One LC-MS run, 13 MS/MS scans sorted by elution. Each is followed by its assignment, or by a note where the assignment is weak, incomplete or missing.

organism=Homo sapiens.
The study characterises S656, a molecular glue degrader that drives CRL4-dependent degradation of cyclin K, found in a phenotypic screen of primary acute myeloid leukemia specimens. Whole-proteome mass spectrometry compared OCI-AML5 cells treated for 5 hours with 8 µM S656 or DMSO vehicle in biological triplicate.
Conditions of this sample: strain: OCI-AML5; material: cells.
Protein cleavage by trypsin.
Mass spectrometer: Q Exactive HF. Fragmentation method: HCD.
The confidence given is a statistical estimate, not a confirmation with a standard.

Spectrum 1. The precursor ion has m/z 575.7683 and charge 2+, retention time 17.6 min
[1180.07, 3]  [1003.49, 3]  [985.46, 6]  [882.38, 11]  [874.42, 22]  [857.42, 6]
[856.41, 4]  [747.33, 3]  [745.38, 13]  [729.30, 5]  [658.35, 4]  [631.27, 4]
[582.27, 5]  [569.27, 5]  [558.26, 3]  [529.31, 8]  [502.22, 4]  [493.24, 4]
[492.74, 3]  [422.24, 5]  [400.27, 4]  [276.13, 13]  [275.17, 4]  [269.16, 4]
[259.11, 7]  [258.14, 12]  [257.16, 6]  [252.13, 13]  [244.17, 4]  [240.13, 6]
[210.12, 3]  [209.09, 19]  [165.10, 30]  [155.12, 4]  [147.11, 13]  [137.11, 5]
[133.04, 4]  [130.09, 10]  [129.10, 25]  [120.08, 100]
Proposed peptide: [Delta:H(2)C(2)]-NKGNEC[Carbamidomethyl]FQK (0.90)
Modified residues: an acetaldehyde adduct on the N-terminus and carbamidomethylation on C6
Mass error: -1.4 ppm
Bond coverage: 5 of 8
Assignments:
120.08 F immonium
129.10 y1-18
130.09 y1-17
133.04 C(cam) immonium
147.11 y1
252.13 b2-17
257.16 y2-18
258.14 y2-17
269.16 b2
275.17 y2
276.13 b5-18^2
422.24 y3
569.27 b5
582.27 y4
729.30 b6
882.38 y7

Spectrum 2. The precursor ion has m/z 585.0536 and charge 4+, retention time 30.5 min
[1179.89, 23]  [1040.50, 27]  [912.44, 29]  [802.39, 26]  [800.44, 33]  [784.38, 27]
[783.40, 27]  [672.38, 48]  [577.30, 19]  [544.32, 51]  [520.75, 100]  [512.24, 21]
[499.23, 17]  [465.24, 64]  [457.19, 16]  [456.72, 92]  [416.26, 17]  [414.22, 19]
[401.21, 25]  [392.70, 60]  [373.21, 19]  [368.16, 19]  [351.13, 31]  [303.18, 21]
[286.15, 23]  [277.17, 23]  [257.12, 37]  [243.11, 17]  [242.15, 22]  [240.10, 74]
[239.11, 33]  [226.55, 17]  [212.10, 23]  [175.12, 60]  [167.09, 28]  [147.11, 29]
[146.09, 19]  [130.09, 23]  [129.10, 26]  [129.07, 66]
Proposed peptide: [Delta:H(2)C(2)]-LHHQNQQQIQQQQQQLQR (0.85) / none of these (0.15)
Modified residues: an acetaldehyde adduct on the N-terminus
Mass error: +0.3 ppm
Bond coverage: 12 of 17
Assignments:
175.12 y1
242.15 QI internal
243.11 QN internal
257.12 QQ internal
277.17 b2
286.15 y2-17
303.18 y2
392.70 b6^2
414.22 b3
416.26 y3
456.72 b7^2
499.23 QNQQ internal
512.24 b8-17^2
520.75 b8^2
544.32 y4
577.30 b9^2
672.38 y5
783.40 y6-17
784.38 b6
800.44 y6
912.44 b7
1040.50 b8

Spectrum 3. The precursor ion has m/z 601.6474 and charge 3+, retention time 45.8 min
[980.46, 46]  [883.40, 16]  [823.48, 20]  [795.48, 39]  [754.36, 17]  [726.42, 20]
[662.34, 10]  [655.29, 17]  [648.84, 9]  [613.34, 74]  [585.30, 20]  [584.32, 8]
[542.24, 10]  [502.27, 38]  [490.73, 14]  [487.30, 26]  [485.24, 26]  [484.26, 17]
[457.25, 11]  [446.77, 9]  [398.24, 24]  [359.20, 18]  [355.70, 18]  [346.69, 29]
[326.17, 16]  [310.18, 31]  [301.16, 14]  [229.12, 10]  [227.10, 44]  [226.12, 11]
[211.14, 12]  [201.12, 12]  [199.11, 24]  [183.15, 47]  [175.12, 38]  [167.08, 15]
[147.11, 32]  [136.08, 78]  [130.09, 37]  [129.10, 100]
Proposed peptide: [Carbamidomethyl]-RSPSKPLPEVTDEYK (0.70) / none of these (0.30)
Assignments:
129.10 y1-18
130.09 y1-17
136.08 Y immonium
147.11 y1
183.15 PL-28 internal
199.11 PE-28 internal
201.12 VT internal
211.14 PL internal
227.10 PE internal
229.12 EV internal
301.16 b2
310.18 y2
326.17 PEV internal
346.69 b6-18^2
355.70 b6^2
457.25 a4
485.24 b4
490.73 y8^2
542.24 PEVTD internal
613.34 b5
655.29 y5
754.36 y6
795.48 a7
823.48 b7
883.40 y7
980.46 y8

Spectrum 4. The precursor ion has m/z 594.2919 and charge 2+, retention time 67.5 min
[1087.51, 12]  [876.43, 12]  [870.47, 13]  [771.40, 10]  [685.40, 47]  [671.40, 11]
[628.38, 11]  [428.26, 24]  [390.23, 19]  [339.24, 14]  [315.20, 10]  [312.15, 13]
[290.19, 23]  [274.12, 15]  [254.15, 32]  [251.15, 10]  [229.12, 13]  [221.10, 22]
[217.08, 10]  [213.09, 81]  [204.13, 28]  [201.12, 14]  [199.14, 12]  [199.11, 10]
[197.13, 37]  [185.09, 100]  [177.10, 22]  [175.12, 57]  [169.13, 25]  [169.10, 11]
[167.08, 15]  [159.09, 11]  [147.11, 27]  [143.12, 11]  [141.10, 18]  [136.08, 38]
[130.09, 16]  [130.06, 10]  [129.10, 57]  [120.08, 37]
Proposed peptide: [Delta:H(2)C(2)]-DAVEDLESVGK (0.80) / none of these (0.20)
Assignments:
129.10 y1-18
130.09 y1-17
147.11 y1
185.09 a2
204.13 y2
213.09 b2
312.15 b3
390.23 y4
876.43 y8

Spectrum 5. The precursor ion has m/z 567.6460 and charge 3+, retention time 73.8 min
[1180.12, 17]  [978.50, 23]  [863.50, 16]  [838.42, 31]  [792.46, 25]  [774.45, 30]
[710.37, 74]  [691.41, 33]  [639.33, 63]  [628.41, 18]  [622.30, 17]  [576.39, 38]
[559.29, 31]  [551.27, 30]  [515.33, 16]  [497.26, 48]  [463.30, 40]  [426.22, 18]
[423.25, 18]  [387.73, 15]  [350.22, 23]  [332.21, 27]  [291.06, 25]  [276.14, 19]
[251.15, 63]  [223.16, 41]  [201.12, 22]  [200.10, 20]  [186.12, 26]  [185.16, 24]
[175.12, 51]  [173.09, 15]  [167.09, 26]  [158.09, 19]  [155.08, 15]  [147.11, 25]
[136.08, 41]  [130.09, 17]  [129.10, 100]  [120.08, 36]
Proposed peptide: HLVLLDTAQAAAAGH[Carbamidomethyl]R (0.75) / none of these (0.25)
Assignments:
155.08 TA-18 internal
158.09 y1-17
173.09 TA internal
175.12 y1
200.10 AQ internal
223.16 a2
251.15 b2
276.14 y5-17^2
332.21 b3-18
350.22 b3
387.73 b7-18^2
423.25 b8-18^2
426.22 y3
463.30 b4
497.26 y4
551.27 y5-17
576.39 b5
622.30 y6-17
639.33 y6
691.41 b6
710.37 y7
774.45 b7-18
792.46 b7
838.42 y8
863.50 b8

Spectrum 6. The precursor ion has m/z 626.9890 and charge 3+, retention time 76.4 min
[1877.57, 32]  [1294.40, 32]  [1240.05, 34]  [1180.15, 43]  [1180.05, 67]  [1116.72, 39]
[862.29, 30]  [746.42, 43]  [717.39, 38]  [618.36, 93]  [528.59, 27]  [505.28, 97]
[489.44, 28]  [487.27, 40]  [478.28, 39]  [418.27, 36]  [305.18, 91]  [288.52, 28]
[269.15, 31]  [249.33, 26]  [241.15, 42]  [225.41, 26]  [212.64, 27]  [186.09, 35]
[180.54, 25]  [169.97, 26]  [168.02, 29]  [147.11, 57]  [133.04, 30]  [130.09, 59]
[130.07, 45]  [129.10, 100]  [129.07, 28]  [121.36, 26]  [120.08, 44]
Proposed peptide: [Delta:H(2)C(2)]-EIVHIQAGQC[Carbamidomethyl]GNQIGTK (0.90)
Modified residues: an acetaldehyde adduct on the N-terminus and carbamidomethylation on C10
Mass error: +1.8 ppm
Bond coverage: 8 of 16
Assignments:
129.07 AG internal
129.10 y1-18
130.09 y1-17
133.04 C(cam) immonium
147.11 y1
186.09 GQ internal
241.15 a2
269.15 b2
305.18 y3
418.27 y4
487.27 b4-18
505.28 b4
618.36 b5
717.39 y7
746.42 b6

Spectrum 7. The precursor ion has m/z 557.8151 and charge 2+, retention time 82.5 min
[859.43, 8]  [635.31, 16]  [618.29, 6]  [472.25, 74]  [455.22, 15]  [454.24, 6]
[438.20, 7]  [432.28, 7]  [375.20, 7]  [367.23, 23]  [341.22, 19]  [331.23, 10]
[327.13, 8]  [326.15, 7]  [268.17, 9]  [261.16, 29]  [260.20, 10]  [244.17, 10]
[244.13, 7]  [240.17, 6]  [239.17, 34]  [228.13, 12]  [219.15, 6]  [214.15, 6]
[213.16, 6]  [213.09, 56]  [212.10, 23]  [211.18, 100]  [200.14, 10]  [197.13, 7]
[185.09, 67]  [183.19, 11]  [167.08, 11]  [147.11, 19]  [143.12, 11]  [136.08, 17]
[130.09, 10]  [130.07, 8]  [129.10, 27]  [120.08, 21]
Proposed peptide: [Delta:H(2)C(2)]-VLQLYPNNK (0.90)
Modified residues: an acetaldehyde adduct on the N-terminus
Mass error: -2.3 ppm
Bond coverage: 7 of 8
Assignments:
129.10 y1-18
130.09 y1-17
136.08 Y immonium
147.11 y1
211.18 a2
212.10 PN internal
239.17 b2
244.13 y2-17
261.16 y2
326.15 PNN internal
367.23 b3
375.20 y3
454.24 y4-18
455.22 y4-17
472.25 y4
618.29 y5-17
635.31 y5
859.43 y7-17

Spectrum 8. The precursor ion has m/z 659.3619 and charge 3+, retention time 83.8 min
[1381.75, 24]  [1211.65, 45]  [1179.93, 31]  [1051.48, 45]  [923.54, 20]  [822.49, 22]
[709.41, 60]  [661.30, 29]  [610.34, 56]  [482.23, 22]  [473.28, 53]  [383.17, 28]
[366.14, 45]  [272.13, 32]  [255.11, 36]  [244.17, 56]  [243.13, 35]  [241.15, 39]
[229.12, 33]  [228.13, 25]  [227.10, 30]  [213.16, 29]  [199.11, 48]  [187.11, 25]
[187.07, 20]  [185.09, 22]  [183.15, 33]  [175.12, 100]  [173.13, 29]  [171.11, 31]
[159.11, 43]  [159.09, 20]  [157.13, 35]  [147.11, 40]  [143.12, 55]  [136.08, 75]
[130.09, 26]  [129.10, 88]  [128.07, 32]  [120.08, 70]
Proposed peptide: [Delta:H(2)C(2)]-NNQVLGIGSGSTIVHAVQR (0.80) / none of these (0.20)
Assignments:
175.12 y1
228.13 GIG internal
255.11 b2
366.14 b3-17
383.17 b3
473.28 y4
482.23 b4
610.34 y5
709.41 y6
822.49 y7
923.54 y8
1211.65 y12
1381.75 y14

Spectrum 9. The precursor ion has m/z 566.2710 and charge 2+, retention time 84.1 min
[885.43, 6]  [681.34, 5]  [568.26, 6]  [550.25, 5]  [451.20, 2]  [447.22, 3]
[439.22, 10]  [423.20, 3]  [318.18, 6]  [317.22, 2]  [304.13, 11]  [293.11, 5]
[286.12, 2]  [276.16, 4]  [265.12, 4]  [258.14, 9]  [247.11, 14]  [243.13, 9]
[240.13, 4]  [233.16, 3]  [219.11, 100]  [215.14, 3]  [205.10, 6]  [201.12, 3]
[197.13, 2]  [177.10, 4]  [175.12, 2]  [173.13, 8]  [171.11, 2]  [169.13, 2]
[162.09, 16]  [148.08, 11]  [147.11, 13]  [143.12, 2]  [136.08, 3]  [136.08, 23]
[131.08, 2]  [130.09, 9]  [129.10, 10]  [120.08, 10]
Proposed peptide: [Delta:H(2)C(2)]-GYGFIEYEK (0.85) / none of these (0.15)
Modified residues: an acetaldehyde adduct on the N-terminus
Mass error: -0.9 ppm
Bond coverage: 7 of 8
Assignments:
120.08 F immonium
129.10 y1-18
130.09 y1-17
136.08 Y immonium
147.11 y1
177.10 GF-28 internal
205.10 GF internal
215.14 IE-28 internal
219.11 a2
243.13 IE internal
247.11 b2
258.14 y2-18
265.12 EY-28 internal
276.16 y2
286.12 b3-18
293.11 EY internal
304.13 b3
318.18 GFI internal
423.20 a4
439.22 y3
447.22 GFIE internal
451.20 b4
550.25 y4-18
568.26 y4
681.34 y5
885.43 y7

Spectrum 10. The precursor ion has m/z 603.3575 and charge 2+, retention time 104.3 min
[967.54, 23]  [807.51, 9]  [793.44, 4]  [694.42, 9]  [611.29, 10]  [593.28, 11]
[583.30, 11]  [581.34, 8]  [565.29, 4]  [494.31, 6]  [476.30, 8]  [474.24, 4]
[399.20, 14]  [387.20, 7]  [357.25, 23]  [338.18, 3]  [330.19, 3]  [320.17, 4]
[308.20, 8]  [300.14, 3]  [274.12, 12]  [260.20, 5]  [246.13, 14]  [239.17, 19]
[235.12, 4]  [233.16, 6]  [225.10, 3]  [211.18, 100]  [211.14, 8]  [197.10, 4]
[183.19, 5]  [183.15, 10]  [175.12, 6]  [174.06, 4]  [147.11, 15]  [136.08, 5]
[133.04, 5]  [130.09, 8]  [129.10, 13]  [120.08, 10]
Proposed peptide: [Delta:H(2)C(2)]-VIC[Carbamidomethyl]ILSHPIK (0.85) / none of these (0.15)
Modified residues: an acetaldehyde adduct on the N-terminus and carbamidomethylation on C3
Mass error: +0.2 ppm
Bond coverage: 8 of 9
Assignments:
129.10 y1-18
130.09 y1-17
133.04 C(cam) immonium
147.11 y1
183.15 PI-28 internal
197.10 SH-28 internal
211.14 PI internal
211.18 a2
225.10 SH internal
235.12 HP internal
239.17 b2
246.13 IC[Carbamidomethyl]-28 internal
260.20 y2
274.12 IC[Carbamidomethyl] internal
320.17 LSH-18 internal
338.18 LSH internal
357.25 y3
387.20 IC[Carbamidomethyl]I internal
399.20 b3
474.24 C[Carbamidomethyl]ILS internal
476.30 y4-18
494.31 y4
581.34 y5
694.42 y6
807.51 y7
967.54 y8

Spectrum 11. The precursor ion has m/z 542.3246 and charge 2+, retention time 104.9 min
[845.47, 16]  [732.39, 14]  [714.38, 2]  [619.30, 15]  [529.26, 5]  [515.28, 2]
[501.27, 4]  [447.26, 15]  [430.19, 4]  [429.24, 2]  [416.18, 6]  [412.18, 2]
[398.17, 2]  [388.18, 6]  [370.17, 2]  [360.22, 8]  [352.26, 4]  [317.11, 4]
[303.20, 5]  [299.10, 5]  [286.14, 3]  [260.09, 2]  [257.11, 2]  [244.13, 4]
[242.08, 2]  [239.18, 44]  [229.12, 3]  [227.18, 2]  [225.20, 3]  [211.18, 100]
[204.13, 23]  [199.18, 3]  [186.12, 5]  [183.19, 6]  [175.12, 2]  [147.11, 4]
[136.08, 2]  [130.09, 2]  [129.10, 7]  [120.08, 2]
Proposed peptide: [Delta:H(2)C(2)]-VIILGDSGVGK (0.85) / none of these (0.15)
Modified residues: an acetaldehyde adduct on the N-terminus
Mass error: +1.0 ppm
Bond coverage: 8 of 10
Assignments:
129.10 y1-18
130.09 y1-17
147.11 y1
186.12 y2-18
199.18 II-28 internal
204.13 y2
211.18 a2
227.18 II internal
239.18 b2
242.08 GDS-18 internal
244.13 SGV internal
260.09 GDS internal
286.14 LGD internal
303.20 y3
317.11 GDSG internal
352.26 b3
360.22 y4
429.24 y5-18
447.26 y5
619.30 y7
714.38 y8-18
732.39 y8
845.47 y9

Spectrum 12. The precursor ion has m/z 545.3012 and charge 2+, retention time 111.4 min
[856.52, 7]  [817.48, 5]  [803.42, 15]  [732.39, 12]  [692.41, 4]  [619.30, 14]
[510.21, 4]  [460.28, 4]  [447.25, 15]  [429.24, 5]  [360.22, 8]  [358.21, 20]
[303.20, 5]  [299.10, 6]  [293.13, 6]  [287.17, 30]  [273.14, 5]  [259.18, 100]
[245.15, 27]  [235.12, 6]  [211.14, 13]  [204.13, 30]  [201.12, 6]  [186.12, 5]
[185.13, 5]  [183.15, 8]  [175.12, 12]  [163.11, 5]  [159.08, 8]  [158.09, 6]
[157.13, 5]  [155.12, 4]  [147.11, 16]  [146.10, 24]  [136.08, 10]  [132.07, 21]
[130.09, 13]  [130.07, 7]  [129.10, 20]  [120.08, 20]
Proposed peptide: [Delta:H(2)C(2)]-FLALGDSGVGK (0.85) / none of these (0.15)
Modified residues: an acetaldehyde adduct on the N-terminus
Mass error: +1.1 ppm
Bond coverage: 8 of 10
Assignments:
120.08 F immonium
129.10 y1-18
130.09 y1-17
146.10 a1
147.11 y1
157.13 LA-28 internal
185.13 LA internal
186.12 y2-18
204.13 y2
259.18 a2
287.17 b2
303.20 y3
358.21 b3
360.22 y4
429.24 y5-18
447.25 y5
619.30 y7
732.39 y8
803.42 y9

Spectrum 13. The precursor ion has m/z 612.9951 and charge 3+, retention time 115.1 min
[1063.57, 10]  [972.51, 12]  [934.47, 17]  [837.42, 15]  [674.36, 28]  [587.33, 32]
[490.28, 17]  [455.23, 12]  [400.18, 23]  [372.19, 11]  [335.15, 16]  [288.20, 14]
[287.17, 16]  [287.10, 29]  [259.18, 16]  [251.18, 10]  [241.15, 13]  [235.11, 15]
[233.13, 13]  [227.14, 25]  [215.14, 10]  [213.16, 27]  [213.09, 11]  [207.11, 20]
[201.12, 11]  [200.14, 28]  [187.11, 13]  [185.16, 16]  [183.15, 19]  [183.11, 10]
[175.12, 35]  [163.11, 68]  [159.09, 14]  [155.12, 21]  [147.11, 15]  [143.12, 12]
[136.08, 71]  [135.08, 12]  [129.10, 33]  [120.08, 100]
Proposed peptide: [Delta:H(2)C(2)]-LKFPIDYPYSPPAFR (0.40) / none of these (0.60)
Assignments:
120.08 F immonium
136.08 Y immonium
175.12 y1
251.18 b2-17
490.28 y4
587.33 y5
674.36 y6
837.42 y7
934.47 y8